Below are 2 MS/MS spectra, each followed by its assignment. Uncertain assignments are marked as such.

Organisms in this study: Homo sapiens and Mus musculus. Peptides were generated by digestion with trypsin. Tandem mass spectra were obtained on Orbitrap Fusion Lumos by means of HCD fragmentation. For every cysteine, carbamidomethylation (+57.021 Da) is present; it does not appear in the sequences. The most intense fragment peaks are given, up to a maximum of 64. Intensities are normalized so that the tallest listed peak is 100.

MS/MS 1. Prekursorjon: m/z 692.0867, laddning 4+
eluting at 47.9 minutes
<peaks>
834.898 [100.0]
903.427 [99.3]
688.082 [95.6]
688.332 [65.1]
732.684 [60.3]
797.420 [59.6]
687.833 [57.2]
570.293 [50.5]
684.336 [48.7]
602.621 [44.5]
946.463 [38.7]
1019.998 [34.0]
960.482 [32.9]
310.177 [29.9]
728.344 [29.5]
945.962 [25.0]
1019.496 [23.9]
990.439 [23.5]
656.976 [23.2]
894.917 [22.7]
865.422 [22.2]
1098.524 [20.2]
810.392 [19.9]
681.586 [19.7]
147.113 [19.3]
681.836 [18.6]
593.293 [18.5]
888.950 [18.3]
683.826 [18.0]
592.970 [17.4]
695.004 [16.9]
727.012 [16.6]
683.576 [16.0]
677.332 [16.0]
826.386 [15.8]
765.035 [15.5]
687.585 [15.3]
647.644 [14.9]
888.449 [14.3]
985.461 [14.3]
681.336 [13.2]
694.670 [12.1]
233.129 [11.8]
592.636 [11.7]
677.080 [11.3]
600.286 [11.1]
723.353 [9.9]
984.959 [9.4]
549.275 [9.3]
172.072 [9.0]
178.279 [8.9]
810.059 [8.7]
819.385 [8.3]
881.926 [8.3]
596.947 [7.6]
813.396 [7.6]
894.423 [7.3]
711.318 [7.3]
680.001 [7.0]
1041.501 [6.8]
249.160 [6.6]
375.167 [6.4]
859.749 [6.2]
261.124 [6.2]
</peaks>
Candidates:
* [Carbamyl]-QARNSQFDFLRFDHYLNPYYK, moderate
Ions assigned: 834.898: b13++, 903.427: b14++, 688.082: precursor-NH3++++ M+1, 688.332: precursor-NH3++++ M+2, 732.684: b17+++, 797.420: y6, 687.833: precursor-NH3++++, 570.293: y4, 684.336: y5, 602.621: b14+++, 946.463: y14++ M+1, 1019.998: y15++ M+1, 960.482: y7, 310.177: y2, 728.344: b6, 945.962: y14++, 1019.496: y15++, 990.439: b8, 656.976: b15+++, 894.917: b14-NH3++, 865.422: y20+++, 1098.524: b17++, 147.113: y1, 888.950: y13++ M+1, 592.970: y13+++ M+1, 695.004: b16+++ M+1, 826.386: b13-NH3++, 765.035: b18+++, 687.585: precursor-H2O++++, 888.449: y13++, 985.461: b15++ M+1, 694.670: b16+++, 233.129: int PY-CO, 592.636: y13+++, 600.286: b5, 984.959: b15++, 549.275: y8++, 172.072: b1, 819.385: b19+++, 894.423: b14-H2O++, 711.318: b6-NH3, 680.001: y15+++, 1041.501: b16++, 375.167: int NPY, 261.124: int PY

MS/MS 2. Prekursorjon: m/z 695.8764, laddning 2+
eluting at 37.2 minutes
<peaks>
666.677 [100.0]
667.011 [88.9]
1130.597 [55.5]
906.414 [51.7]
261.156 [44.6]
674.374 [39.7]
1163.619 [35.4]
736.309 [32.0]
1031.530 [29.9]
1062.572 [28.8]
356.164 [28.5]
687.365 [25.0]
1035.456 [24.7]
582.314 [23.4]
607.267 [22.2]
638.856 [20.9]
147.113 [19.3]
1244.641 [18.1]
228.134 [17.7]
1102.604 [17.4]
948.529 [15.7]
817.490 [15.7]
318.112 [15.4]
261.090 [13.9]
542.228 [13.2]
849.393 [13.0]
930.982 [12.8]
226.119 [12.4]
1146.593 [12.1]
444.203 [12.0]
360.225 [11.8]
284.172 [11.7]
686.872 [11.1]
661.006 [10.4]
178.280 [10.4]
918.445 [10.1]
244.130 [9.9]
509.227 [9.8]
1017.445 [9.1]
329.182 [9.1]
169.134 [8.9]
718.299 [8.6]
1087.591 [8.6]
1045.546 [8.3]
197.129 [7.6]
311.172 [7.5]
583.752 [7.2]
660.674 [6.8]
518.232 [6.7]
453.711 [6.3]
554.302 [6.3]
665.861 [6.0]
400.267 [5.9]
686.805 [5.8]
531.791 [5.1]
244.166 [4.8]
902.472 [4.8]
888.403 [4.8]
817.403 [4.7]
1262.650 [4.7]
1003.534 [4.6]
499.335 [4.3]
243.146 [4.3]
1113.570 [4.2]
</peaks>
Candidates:
* [Carbamyl]-ALTNMSRTLVNK, moderate
Ions assigned: 1130.597: b10, 261.156: y2, 1163.619: y10, 1031.530: b9, 1062.572: y9, 687.365: precursor-NH3++, 582.314: y10++, 638.856: y11++, 147.113: y1, 1244.641: b11, 228.134: b2, 1102.604: a10, 948.529: y8, 817.490: y7, 1146.593: y10-NH3, 360.225: y3, 686.872: precursor-H2O++, 918.445: b8, 244.130: y2-NH3, 329.182: b3, 1045.546: y9-NH3, 311.172: b3-H2O, 531.791: y9++, 817.403: b7, 1003.534: a9, 243.146: y2-H2O, 1113.570: b10-NH3